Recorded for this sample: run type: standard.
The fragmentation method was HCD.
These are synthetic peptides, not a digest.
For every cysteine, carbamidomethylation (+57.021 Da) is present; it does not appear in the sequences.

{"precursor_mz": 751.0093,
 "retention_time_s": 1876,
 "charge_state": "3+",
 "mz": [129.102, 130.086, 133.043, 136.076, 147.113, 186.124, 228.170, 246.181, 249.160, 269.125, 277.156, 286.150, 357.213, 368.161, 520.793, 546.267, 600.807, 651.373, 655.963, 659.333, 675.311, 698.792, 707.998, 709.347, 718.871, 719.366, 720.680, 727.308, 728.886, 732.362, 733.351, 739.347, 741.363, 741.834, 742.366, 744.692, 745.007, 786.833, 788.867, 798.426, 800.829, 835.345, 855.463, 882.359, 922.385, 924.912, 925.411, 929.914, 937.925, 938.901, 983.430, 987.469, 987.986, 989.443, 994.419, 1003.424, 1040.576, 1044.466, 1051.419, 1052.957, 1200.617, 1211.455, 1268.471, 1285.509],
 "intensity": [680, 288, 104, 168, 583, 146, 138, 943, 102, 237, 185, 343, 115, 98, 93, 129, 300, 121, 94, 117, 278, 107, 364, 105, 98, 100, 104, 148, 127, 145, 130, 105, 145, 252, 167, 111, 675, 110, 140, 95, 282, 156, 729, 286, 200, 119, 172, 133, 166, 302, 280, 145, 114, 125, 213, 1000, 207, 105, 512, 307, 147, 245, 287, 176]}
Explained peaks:
- 129.10: y1-18
- 130.09: y1-17
- 133.04: immonium C(cam)
- 136.08: immonium Y
- 147.11: y1
- 186.12: internal GK
- 228.17: y2-18
- 246.18: y2
- 249.16: internal YL-28
- 269.13: b2-17
- 277.16: internal YL
- 286.15: b2
- 357.21: y3-18
- 368.16: internal GFY
- 520.79: y9^2
- 546.27: b4
- 600.81: y10^2
- 651.37: y5
- 655.96: y16^3
- 675.31: b5
- 698.79: b11^2
- 708.00: y17^3
- 727.31: b12^2
- 745.01: prec-18^3
- 788.87: y13^2
- 798.43: y6
- 800.83: b13^2
- 835.35: b6
- 855.46: y7
- 882.36: b14^2
- 922.39: b7
- 929.91: b15-18^2
- 938.90: b15^2
- 983.43: y16^2
- 994.42: b16-18^2
- 1003.42: b16^2
- 1040.58: y9
- 1051.42: b8
- 1052.96: b17^2
- 1200.62: y10
- 1211.46: b9
- 1268.47: b10
Candidates:
1) ERPYECSECGKGFYLEVK [near certain]
Modifications: only the fixed ones | Calculated monoisotopic mass: 2250.0085 Da | Mass error: -1.1 ppm | Matched intensity: 80% | Bond coverage: 16 of 17